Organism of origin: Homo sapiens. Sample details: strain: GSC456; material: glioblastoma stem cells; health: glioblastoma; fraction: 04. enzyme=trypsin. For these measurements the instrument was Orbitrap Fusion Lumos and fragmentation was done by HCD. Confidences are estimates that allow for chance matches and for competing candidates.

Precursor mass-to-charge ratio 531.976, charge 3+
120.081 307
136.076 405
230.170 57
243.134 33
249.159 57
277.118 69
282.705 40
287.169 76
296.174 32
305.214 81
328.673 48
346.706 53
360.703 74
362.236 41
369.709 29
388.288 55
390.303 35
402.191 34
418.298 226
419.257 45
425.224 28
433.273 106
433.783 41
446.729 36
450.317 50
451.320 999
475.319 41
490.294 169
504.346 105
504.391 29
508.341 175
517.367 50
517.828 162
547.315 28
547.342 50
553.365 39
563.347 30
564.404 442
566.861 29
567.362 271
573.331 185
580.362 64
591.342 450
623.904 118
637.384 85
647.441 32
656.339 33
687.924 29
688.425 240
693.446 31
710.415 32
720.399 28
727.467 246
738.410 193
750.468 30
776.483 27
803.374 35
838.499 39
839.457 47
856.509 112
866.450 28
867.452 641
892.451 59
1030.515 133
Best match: [TMTpro]-GQTFEYLK[TMTpro]
How sure: 99%
Explained intensity: 62%
Source protein: VIP36-like protein (LMAN2L, Q9H0V9)
Organism: Homo sapiens
Specificity: one end was not made by the enzyme
Order not fixed by the main ion series: none
Ion assignments:
m/z 451.32: y1
m/z 564.40: y2
m/z 282.71: y2(2+)
m/z 727.47: y3
m/z 856.51: y4
m/z 362.24: b1
m/z 490.29: b2
m/z 591.34: b3
m/z 738.41: b4
m/z 867.45: b5
m/z 1030.52: b6
m/z 838.50: y4-H2O
m/z 573.33: b3-H2O
m/z 720.40: b4-H2O
m/z 563.35: a3
m/z 710.42: a4
m/z 839.46: a5
m/z 277.12: int(FE)
m/z 120.08: imm F
m/z 136.08: imm Y
m/z 305.21: whole tag